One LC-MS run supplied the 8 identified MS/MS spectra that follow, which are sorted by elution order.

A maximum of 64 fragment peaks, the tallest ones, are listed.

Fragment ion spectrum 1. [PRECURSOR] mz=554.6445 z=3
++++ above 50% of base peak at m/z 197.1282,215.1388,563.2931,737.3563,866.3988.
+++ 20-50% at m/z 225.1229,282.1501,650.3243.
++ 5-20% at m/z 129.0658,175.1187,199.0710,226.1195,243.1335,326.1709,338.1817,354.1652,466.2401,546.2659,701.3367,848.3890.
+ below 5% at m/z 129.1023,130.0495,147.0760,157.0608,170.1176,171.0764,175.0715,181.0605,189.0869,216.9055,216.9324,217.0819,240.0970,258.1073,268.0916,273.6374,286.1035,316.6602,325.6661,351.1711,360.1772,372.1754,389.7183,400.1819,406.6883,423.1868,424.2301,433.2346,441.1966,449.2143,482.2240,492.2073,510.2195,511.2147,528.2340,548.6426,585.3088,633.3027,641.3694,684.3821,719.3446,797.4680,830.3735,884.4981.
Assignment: SRVGIQHSLVNQPAR
Conf.: 90%
Assigned peaks:
175.12  y_1
641.37  b_6
433.23  b_8 2+
684.38  y_6
585.31  y_5
548.64  precursor-H2O 3+
884.50  y_8
389.72  b_7 2+
797.47  y_7
424.23  b_8-H2O 2+
Probable co-eluting peptide: EIESSPQYR, 2+, precursor 554.77. Ions: b_2 243.13, y_2 338.18, b_3 372.18, y_3 466.24, y_4 563.29, y_5 650.32, y_6 737.36, y_7 866.40

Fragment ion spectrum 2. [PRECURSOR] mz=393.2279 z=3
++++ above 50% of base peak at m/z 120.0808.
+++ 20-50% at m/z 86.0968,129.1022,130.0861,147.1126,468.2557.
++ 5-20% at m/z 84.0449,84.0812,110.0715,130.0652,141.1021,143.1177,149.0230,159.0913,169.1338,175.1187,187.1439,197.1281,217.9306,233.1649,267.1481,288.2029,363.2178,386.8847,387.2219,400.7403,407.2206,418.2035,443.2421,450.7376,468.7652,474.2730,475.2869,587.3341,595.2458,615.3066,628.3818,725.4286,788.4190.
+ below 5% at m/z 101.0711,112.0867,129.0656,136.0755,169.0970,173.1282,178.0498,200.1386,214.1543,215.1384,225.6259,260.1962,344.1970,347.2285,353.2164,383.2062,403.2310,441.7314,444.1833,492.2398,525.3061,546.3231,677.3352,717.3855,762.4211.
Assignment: QLSRFAGASIK
Conf.: 99%
Assigned peaks:
120.08  immonium F
129.10  y_1-H2O
86.10  immonium L/I
468.26  b_4-NH3
147.11  y_1
130.09  y_1-NH3
84.08  immonium K-NH3
475.29  y_5
387.22  precursor-H2O 3+
450.74  b_9-H2O 2+
468.77  y_9 2+
84.04  immonium Q-NH3
407.22  b_8-H2O 2+
347.23  y_3
214.15  a_2
525.31  y_10 2+
101.07  a_1
129.07  internal-AG
260.20  y_2
546.32  y_6
112.09  immonium R-NH3

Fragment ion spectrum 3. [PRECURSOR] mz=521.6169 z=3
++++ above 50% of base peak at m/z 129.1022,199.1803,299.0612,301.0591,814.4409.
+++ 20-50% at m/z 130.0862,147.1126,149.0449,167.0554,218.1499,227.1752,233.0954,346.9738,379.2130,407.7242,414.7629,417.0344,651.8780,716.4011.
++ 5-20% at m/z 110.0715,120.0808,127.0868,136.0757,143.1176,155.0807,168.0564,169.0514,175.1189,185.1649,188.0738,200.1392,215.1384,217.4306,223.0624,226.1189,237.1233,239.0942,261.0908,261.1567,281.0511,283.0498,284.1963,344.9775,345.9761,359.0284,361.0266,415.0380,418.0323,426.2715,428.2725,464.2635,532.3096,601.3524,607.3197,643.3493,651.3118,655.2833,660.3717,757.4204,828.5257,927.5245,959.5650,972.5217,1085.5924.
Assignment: METNKPRDLFIAK
Conf.: 99%
Assigned peaks:
129.10  y_1-H2O
147.11  y_1
651.88  y_11 2+
716.40  y_12 2+
130.09  y_1-NH3
218.15  y_2
233.10  a_2
120.08  immonium F
261.09  b_2
601.35  y_10 2+
200.14  y_2-H2O
959.57  y_8
Probable co-eluting peptide: ILGPQGNTIK, 2+, precursor 520.81. Ions: b_2 227.18, b_3 284.20, y_5 532.31, y_7 757.42, y_8 814.44, y_9 927.52

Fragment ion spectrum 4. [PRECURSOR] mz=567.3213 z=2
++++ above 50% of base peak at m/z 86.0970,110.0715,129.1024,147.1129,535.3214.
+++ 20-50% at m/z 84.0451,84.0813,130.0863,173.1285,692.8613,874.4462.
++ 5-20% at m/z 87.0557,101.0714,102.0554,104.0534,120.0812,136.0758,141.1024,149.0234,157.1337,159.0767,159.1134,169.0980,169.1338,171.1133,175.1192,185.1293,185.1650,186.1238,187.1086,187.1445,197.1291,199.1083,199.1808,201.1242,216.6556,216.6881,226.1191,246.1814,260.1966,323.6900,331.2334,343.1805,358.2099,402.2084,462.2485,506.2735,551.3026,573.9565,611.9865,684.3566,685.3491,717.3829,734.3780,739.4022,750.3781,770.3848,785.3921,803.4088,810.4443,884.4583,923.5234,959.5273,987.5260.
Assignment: SRLM[Oxidation]GLEALK
Conf.: 90%
Assigned peaks:
86.10  immonium L/I
129.10  y_1-H2O
535.32  precursor-CH4SO 2+
147.11  y_1
84.08  immonium K-NH3
130.09  y_1-NH3
84.05  immonium E-H2O
874.45  b_8
260.20  y_2
102.06  immonium E
104.05  immonium M
803.41  b_7
810.44  b_8-CH4SO
331.23  y_3
987.53  b_9
402.21  b_7 2+
785.39  b_7-H2O

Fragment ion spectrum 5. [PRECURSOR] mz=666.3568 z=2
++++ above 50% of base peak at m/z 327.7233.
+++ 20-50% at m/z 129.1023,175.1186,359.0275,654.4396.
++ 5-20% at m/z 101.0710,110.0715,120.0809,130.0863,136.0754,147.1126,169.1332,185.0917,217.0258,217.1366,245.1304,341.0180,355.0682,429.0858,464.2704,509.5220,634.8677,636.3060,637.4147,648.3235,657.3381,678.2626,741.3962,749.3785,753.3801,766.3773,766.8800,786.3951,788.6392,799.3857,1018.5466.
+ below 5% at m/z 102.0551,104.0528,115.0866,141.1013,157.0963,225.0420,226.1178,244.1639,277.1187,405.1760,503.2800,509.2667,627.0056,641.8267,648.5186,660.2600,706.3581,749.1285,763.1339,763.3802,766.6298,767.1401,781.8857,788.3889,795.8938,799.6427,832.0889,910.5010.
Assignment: AGFEASDPRIIR
Conf.: 90%
Assigned peaks:
654.44  y_5
175.12  y_1
120.08  immonium F
637.41  y_5-NH3
101.07  a_2
464.27  y_8 2+
405.18  b_4
660.26  b_7-H2O
910.50  y_8-NH3
102.06  immonium E

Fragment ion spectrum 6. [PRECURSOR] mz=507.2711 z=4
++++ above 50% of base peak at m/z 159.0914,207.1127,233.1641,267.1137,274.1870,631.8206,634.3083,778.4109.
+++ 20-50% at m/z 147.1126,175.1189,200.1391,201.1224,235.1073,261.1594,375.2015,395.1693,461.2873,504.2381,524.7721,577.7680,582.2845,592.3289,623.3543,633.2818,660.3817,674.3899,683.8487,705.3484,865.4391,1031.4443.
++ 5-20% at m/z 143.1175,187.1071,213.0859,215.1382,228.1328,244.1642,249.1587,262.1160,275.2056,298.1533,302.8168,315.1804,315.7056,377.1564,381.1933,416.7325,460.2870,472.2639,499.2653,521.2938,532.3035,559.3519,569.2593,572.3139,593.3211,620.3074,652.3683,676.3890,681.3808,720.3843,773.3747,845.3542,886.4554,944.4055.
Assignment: HEQVGNFARDLVAQWKK
Conf.: 99%
Assigned peaks:
267.11  b_2
634.31  b_11 2+
159.09  immonium W
577.77  b_10 2+
660.38  y_5
147.11  y_1
461.29  y_3
395.17  b_3
683.85  b_12 2+
377.16  b_3-H2O
275.21  y_2
569.26  b_10-NH3 2+
572.31  y_4-NH3
681.38  y_11 2+

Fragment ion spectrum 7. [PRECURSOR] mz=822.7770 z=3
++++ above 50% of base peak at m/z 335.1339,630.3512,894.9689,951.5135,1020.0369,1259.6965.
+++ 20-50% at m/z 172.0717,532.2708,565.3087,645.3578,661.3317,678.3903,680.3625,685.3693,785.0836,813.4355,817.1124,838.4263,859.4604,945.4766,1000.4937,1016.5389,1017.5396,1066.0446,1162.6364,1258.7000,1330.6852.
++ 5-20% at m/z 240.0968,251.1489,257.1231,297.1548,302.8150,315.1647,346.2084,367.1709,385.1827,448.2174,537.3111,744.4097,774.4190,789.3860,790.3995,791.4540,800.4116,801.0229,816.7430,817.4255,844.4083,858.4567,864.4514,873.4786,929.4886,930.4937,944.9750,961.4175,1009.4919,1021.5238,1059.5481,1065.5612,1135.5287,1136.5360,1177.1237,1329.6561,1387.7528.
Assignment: IGGSIHLIVNNQLGYTTPAERGR
Conf.: 90%
Assigned peaks:
951.51  y_17 2+
894.97  y_16 2+
1020.04  y_18 2+
838.43  y_15 2+
785.08  y_22 3+
565.31  b_6
678.39  b_7
1330.69  y_12-H2O
685.37  y_6
817.11  precursor-NH3 3+
1177.12  y_22 2+
297.15  b_4-H2O
537.31  a_6
315.16  b_4

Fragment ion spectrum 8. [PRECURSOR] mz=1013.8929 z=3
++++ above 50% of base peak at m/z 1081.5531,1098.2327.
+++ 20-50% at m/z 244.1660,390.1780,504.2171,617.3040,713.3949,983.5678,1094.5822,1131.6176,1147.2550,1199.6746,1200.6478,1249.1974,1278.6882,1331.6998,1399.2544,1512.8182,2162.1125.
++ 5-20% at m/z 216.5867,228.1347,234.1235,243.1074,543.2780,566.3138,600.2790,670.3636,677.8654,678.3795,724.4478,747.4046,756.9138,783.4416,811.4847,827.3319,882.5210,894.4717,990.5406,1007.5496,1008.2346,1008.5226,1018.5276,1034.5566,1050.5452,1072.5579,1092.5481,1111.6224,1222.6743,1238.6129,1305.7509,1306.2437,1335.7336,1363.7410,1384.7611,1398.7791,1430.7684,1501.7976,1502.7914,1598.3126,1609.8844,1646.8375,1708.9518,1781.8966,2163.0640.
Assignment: ATEQLVSDILRQALAVGYQTASPNRIPK
Conf.: 99%
Assigned peaks:
1331.70  y_12
1094.58  y_10-NH3
1199.67  y_22 2+
983.57  y_9
1249.20  y_23 2+
244.17  y_2
713.39  b_13 2+
1306.24  y_24 2+ isotope
1111.62  y_10
1398.78  b_26 2+
811.48  y_7
882.52  y_8
724.45  y_6
1008.23  precursor-NH3 3+
543.28  b_5
1430.77  y_13
228.13  internal-AVG
1708.95  b_16
1305.75  y_24 2+
677.87  b_12 2+
1502.79  y_14 isotope
1609.88  b_15
1501.80  y_14
Probable co-eluting peptide: NFQNIFPPSATLHLSNIPPSVSEDDLKSLFSSNGGVVK, 4+, precursor 1014.77. Ions: b_3 390.18, b_4 504.22, b_5 617.30, y_8 747.40, y_9 894.47, y_10 1007.55, y_12 1222.67, b_16 1781.90, y_21 2162.11

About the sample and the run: The sample was sourced from Mus musculus. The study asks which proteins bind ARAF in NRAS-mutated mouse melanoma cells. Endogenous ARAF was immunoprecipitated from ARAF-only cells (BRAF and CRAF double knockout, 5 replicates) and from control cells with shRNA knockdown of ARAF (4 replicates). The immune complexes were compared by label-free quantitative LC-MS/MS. Conditions of this sample: strain: NRAS-mutated mouse melanoma cells; material: cultured melanoma cells; medium: HAM F-12 with 10% fetal bovine serum; extract: anti-ARAF immunoprecipitation, on-bead tryptic digest. Enzyme: trypsin. Fragmentation was carried out by HCD, with Q Exactive HF-X as the instrument.